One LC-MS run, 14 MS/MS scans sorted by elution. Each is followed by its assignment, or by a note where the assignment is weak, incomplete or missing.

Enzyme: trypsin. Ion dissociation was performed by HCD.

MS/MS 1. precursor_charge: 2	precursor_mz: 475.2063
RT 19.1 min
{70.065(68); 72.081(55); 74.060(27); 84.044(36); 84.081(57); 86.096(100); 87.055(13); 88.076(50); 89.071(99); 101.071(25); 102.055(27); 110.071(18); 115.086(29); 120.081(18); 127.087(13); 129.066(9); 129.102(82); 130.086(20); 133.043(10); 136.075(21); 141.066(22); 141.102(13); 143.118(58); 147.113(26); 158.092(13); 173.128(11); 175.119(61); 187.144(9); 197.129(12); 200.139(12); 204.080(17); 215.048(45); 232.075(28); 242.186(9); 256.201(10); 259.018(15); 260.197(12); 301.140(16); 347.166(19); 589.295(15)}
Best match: AC[Carbamidomethyl]ELEGDR, probability 50%
Marked peaks: y1 (175.119) | y3 (347.166) | y5 (589.295) | b2 (232.075) | y1-NH3 (158.092) | a2 (204.080) | immonium E-H2O (84.044) | immonium L/I (86.096) | immonium E (102.055) | immonium C(cam) (133.043)

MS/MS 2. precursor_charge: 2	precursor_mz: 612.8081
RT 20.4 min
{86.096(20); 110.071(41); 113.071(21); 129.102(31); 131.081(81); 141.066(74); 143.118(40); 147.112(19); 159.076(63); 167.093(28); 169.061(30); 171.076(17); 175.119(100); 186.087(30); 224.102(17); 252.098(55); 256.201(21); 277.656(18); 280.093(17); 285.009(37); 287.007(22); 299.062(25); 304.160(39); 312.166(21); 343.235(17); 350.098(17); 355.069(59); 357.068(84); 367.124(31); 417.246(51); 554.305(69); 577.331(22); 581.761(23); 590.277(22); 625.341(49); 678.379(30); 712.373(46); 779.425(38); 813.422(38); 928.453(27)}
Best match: SAGTETTSTTLR, probability 90%
Calculated mass: 1223.5994 Da
Intensity explained: 29%
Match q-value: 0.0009
Marked peaks: y1 (175.119) | y5 (577.331) | y6 (678.379) | y7 (779.425) | b2 (159.076) | b2-H2O (141.066) | a2 (131.081) | immonium L/I (86.096)

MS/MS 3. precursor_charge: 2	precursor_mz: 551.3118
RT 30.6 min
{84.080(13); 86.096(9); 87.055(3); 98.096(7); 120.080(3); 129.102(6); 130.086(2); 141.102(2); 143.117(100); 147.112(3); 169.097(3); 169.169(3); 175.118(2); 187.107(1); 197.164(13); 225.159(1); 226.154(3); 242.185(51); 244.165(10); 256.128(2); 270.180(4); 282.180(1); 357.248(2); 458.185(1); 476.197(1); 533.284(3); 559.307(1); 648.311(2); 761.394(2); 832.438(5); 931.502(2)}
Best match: [Carbamidomethyl]-LVSSVSDLPK, probability 75%
Marked peaks: y1 (147.112) | y2 (244.165) | y3 (357.248) | y5 (559.307) | y8 (832.438) | y9 (931.502) | b2 (270.180) | y1-H2O (129.102) | y1-NH3 (130.086) | y2-H2O (226.154) | a1 (143.117) | a2 (242.185) | int. VS-H2O (169.097) | int. VS (187.107) | immonium K-NH3 (84.080) | immonium L/I (86.096)

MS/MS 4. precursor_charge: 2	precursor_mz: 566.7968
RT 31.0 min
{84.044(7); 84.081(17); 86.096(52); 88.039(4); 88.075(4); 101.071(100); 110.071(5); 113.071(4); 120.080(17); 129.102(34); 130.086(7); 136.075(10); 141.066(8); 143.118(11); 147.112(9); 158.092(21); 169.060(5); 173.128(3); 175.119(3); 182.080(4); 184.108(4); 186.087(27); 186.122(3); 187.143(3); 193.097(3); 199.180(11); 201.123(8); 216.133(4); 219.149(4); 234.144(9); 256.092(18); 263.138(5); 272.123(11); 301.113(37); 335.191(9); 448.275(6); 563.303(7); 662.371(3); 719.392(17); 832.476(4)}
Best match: [Carbamidomethyl]-AGDLGVDLTSK, probability 70%
Marked peaks: y1 (147.112) | y2 (234.144) | y3 (335.191) | y4 (448.275) | y5 (563.303) | y6 (662.371) | y7 (719.392) | y8 (832.476) | b2 (186.087) | b3 (301.113) | y1-H2O (129.102) | y1-NH3 (130.086) | y2-H2O (216.133) | a1 (101.071) | a2 (158.092) | int. GVD (272.123) | immonium K-NH3 (84.081) | immonium L/I (86.096) | immonium D (88.039)

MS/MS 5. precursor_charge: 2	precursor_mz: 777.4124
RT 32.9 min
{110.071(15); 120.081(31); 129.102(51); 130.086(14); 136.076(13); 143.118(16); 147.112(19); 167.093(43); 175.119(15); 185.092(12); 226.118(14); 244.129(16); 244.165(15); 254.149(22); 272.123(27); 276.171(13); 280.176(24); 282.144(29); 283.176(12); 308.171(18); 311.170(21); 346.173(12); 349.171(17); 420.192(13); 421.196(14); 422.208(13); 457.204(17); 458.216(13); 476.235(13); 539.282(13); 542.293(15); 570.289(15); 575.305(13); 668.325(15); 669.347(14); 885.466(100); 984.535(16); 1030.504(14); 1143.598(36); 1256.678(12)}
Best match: PSSGQLVPGGVVEEAK, probability 99%
Calculated mass: 1552.8097 Da
Intensity explained: 47%
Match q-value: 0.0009
Marked peaks: y1 (147.112) | y4 (476.235) | y5 (575.305) | y9 (885.466) | y10 (984.535) | b2 (185.092) | b3 (272.123) | b5 (457.204) | b6 (570.289) | y1-H2O (129.102) | y1-NH3 (130.086) | a3 (244.129) | a6 (542.293) | int. VPG (254.149) | int. VPGG (311.170) | int. PGGVVE (539.282)

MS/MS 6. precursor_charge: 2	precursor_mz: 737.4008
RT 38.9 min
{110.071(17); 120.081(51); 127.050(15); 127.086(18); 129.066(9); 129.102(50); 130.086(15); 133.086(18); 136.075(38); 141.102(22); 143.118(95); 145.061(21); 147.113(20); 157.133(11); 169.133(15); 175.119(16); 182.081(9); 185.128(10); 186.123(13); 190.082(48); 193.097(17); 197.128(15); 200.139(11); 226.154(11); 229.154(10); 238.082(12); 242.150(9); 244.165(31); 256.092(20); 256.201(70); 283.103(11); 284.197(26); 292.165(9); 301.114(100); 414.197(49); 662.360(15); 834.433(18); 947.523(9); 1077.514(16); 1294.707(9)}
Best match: [Carbamidomethyl]-DQLLLGPTYATPK, probability 70%
Marked peaks: y1 (147.113) | y2 (244.165) | y8 (834.433) | y9 (947.523) | b2 (301.114) | b3 (414.197) | y1-H2O (129.102) | y1-NH3 (130.086) | y2-H2O (226.154) | b2-H2O (283.103) | a1 (145.061) | int. LLG (284.197) | immonium Y (136.075)

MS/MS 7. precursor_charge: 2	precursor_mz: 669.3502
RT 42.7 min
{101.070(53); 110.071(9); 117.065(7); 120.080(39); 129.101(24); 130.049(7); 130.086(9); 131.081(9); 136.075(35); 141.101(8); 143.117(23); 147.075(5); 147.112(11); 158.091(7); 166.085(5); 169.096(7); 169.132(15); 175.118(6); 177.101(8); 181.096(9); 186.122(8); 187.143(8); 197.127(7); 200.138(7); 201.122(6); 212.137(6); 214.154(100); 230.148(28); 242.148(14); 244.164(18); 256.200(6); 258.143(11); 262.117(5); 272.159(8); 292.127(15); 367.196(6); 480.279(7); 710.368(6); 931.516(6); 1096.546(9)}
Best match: [Carbamidomethyl]-ALSDALTELGYK, probability 35%
Marked peaks: y1 (147.112) | y3 (367.196) | y4 (480.279) | y6 (710.368) | y10 (1096.546) | b2 (242.148) | y1-H2O (129.101) | y1-NH3 (130.086) | a1 (101.070) | a2 (214.154) | int. LS (201.122) | immonium Y (136.075)

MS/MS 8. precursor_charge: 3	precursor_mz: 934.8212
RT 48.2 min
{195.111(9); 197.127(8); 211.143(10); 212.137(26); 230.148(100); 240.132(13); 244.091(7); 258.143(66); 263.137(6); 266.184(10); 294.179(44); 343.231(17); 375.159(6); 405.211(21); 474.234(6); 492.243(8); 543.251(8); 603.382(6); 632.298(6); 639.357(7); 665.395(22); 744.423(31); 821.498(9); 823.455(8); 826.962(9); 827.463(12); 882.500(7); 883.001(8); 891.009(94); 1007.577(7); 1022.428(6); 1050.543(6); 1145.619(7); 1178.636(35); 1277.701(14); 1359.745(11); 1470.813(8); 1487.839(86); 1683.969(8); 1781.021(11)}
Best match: [Carbamidomethyl]-SLFSSAENEPPVPLVGNWRPPQPVK, probability 75%
Marked peaks: y3 (343.231) | y6 (665.395) | y7 (821.498) | y8 (1007.577) | y10 (1178.636) | y11 (1277.701) | y11++ (639.357) | y13 (1487.839) | y13++ (744.423) | y15 (1683.969) | y16 (1781.021) | y16++ (891.009) | b2 (258.143) | b3 (405.211) | b4 (492.243) | b9 (1022.428) | y13-NH3 (1470.813) | y16-NH3++ (882.500) | b2-H2O (240.132) | b4-H2O (474.234) | b6-H2O (632.298) | a2 (230.148) | int. PP (195.111) | int. PV (197.127) | int. PL (211.143) | int. EN (244.091) | int. PPV (294.179) | int. PPVPLV (603.382) | y16-NH3++ isotope (883.001)

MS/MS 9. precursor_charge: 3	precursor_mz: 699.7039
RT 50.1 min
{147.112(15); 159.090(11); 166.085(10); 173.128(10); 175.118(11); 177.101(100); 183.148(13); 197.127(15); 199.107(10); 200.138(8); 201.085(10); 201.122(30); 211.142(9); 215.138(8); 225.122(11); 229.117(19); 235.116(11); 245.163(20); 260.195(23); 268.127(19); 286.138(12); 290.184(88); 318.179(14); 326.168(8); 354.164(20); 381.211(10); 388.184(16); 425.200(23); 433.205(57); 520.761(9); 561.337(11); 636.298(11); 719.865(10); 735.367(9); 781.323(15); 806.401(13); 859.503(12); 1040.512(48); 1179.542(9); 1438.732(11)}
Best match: [Carbamidomethyl]-FIDLLPTSLPHAVTC[Carbamidomethyl]DIK, probability 70%
Marked peaks: y1 (147.112) | y2 (260.195) | y4++ (268.127) | y5 (636.298) | y6 (735.367) | y7 (806.401) | y9 (1040.512) | y9++ (520.761) | y13 (1438.732) | y13++ (719.865) | b2 (318.179) | b3 (433.205) | a1 (177.101) | a2 (290.184) | int. SL-CO (173.128) | int. LP-CO (183.148) | int. PT (199.107) | int. SL (201.122) | int. LP (211.142) | int. ID (229.117) | int. PH (235.116) | int. PTS (286.138)

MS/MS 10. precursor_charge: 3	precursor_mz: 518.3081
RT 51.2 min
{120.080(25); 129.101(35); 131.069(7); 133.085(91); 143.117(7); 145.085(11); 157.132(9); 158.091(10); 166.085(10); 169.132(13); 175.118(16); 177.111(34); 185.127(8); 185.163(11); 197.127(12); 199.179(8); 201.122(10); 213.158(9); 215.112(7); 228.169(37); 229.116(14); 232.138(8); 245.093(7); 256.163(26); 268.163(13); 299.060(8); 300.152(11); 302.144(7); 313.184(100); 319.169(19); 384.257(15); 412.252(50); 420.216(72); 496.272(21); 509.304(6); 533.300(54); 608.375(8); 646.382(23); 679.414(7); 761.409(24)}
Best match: [Carbamidomethyl]-VVGVPVALDLITSGR, probability 75%
Marked peaks: y1 (175.118) | y2 (232.138) | y3 (319.169) | y4 (420.216) | y5 (533.300) | y6 (646.382) | y7 (761.409) | b2 (256.163) | b3 (313.184) | b4 (412.252) | b5 (509.304) | b6 (608.375) | b7 (679.414) | y1-NH3 (158.091) | y2-NH3 (215.112) | y3-NH3 (302.144) | a1 (129.101) | a2 (228.169) | a4 (384.257) | int. AL-CO (157.132) | int. VP-CO (169.132) | int. AL (185.127) | int. VP (197.127) | int. LD-CO (201.122) | int. LD (229.116) | int. PVA (268.163) | int. ALD (300.152) | int. PVALD (496.272)

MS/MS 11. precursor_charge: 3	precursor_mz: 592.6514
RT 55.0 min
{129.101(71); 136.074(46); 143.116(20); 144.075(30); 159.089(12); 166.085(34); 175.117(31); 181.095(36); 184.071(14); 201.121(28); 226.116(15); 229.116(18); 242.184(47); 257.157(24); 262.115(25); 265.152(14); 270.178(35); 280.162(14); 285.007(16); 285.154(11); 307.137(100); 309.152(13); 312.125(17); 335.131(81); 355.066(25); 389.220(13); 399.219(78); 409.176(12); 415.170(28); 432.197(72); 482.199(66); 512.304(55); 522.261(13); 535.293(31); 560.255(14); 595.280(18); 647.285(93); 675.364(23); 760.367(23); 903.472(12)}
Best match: [Carbamidomethyl]-VLELYLDLLSQPC[Carbamidomethyl]R, probability 75%
Marked peaks: y1 (175.117) | y3 (432.197) | y4 (560.255) | y5 (647.285) | y6 (760.367) | b2 (270.178) | b3 (399.219) | b4 (512.304) | b5 (675.364) | b7 (903.472) | y3-NH3 (415.170) | a1 (129.101) | a2 (242.184) | int. LS (201.121) | int. QP (226.116) | int. LD (229.116) | immonium Y (136.074)

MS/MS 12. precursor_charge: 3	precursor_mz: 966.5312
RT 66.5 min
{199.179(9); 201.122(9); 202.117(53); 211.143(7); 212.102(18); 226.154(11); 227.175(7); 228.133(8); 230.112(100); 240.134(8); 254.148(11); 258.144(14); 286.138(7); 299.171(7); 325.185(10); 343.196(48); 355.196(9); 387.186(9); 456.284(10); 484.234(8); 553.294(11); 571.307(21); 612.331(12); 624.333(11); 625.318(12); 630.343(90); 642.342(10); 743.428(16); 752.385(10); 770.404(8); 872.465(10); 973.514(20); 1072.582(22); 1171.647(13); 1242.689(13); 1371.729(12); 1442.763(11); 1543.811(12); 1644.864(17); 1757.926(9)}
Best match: [Carbamidomethyl]-TALLDAAGVASLLTTAEAVVTEIPKEEK, probability 75%
Marked peaks: y5 (630.343) | y6 (743.428) | y7 (872.465) | y8 (973.514) | y9 (1072.582) | y10 (1171.647) | y11 (1242.689) | y12 (1371.729) | y13 (1442.763) | y14 (1543.811) | y15 (1644.864) | y16 (1757.926) | b2 (230.112) | b3 (343.196) | b4 (456.284) | b5 (571.307) | b6 (642.342) | b8 (770.404) | y2-H2O (258.144) | y3-H2O (387.186) | y5-H2O (612.331) | b2-H2O (212.102) | b3-H2O (325.185) | b5-H2O (553.294) | b6-H2O (624.333) | b8-H2O (752.385) | a2 (202.117) | int. LL-CO (199.179) | int. SL (201.122) | int. IP (211.143) | int. PK (226.154) | int. LL (227.175) | int. AGV (228.133) | int. AAGV (299.171) | int. PKE (355.196) | int. PKEE (484.234)

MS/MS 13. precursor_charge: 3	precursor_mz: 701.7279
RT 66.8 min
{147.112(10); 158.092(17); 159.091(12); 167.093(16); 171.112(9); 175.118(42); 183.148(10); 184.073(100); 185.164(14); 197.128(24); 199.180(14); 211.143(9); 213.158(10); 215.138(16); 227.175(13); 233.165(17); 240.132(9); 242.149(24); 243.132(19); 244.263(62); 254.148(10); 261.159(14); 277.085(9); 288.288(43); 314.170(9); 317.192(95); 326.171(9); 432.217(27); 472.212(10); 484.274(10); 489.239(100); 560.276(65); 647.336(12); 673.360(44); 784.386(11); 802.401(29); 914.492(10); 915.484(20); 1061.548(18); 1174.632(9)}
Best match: unknown

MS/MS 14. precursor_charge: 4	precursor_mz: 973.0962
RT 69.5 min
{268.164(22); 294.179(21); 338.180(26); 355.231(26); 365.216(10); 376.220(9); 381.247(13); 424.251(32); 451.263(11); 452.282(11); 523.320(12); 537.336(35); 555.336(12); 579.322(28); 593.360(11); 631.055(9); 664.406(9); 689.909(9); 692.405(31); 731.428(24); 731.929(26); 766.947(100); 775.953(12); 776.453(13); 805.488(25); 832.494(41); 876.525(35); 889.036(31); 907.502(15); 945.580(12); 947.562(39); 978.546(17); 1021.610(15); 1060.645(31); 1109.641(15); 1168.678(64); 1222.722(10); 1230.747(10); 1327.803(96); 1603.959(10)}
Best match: [Carbamidomethyl]-LAISIPNRVFPITALILLALVYLPGILAAILQLYR, probability 65%
Marked peaks: y2 (338.180) | y3 (451.263) | y4 (579.322) | y5 (692.405) | y6 (805.488) | y7 (876.525) | y8 (947.562) | y9 (1060.645) | y11 (1230.747) | y12 (1327.803) | y12++ (664.406) | y14 (1603.959) | b3 (355.231) | b9 (1021.610) | b10 (1168.678) | b12++ (689.909) | b14++ (775.953) | b15++ (832.494) | b16++ (889.036) | b17++ (945.580) | b4-H2O (424.251) | b5-H2O (537.336) | b13-H2O++ (731.428) | b14-H2O++ (766.947) | int. LPG (268.164) | int. LVY (376.220) | int. LPGI (381.247) | int. PGILA (452.282) | int. PGILAA (523.320) | b13-H2O++ isotope (731.929) | b14++ isotope (776.453)